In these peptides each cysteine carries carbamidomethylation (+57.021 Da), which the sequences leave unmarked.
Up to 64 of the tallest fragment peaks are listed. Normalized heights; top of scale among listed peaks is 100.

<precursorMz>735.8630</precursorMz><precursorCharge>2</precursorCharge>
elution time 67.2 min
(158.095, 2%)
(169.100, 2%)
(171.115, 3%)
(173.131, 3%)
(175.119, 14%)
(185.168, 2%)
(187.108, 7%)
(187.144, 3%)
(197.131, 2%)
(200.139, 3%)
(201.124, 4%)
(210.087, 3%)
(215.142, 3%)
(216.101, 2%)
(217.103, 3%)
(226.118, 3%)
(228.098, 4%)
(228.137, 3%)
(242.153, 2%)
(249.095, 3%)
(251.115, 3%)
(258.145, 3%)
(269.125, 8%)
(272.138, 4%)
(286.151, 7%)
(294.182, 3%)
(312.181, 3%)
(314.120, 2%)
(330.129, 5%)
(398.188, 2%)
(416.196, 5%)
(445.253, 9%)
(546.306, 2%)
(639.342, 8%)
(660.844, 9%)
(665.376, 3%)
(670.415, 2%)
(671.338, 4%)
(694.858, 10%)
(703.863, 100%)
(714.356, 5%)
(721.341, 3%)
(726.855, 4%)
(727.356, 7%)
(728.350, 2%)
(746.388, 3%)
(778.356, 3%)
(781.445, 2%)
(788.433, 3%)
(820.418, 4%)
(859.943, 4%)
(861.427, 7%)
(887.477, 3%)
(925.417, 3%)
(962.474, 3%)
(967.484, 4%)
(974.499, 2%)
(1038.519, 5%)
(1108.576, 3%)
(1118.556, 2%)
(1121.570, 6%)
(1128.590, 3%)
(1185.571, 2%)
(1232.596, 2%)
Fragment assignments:
y(1)-NH3 158.095
y(1) 175.119
b(2)-NH3 269.125
y(2)-NH3 272.138
b(2) 286.151
b(3)-NH3 416.196
y(4) 445.253
b(4) 546.306
y(11)-CH4SO++ 639.342
y(11)++ 671.338
parent-CH4SO++ 703.863
y(7)-CH4SO 714.356
y(6) 721.341
parent-H2O++ 726.855
parent-NH3++ 727.356
y(7) 778.356
y(8)-CH4SO 861.427
y(8) 925.417
b(8)-CH4SO 962.474
y(9) 1038.519
y(10)-CH4SO 1121.570
y(10) 1185.571
Assignment: ERFLFGM(+15.99)EGVNR
Probability: 99%
Modifications: oxidation on M7
Chemical formula: C64H99N19O19S
Calculated mass: 1469.7085 Da
Precursor error: +2.0 ppm
Explained intensity: 60%
Backbone bonds with an ion: 8 of 11
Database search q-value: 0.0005
Residues the ladder does not order: M7-E8, G9-N11

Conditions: The protease here was trypsin. Instrument | Q Exactive.